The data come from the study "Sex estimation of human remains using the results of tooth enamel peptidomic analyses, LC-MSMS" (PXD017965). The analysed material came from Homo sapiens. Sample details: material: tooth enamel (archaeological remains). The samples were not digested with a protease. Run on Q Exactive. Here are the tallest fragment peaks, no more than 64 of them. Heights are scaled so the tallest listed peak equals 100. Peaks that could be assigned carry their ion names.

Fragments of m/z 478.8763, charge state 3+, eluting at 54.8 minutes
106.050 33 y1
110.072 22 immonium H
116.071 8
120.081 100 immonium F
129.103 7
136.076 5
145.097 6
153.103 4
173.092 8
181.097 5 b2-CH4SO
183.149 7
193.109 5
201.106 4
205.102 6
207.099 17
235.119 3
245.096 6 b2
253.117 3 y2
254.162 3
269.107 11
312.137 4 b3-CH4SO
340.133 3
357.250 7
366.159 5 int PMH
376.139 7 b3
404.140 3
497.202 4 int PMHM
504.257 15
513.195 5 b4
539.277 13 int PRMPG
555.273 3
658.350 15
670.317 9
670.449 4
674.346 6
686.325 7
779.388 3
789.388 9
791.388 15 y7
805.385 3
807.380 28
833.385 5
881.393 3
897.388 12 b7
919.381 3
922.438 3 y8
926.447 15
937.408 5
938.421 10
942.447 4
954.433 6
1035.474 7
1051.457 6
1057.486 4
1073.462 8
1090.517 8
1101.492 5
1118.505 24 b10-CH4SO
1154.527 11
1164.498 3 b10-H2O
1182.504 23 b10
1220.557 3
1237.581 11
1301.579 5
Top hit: M[Oxidation]PMHMPRMPGFS (65%); else MPMHMPRM[Oxidation]PGFS (20%); else MPM[Oxidation]HMPRMPGFS (5%); else MPMHM[Oxidation]PRMPGFS (5%)
Localization is not certain.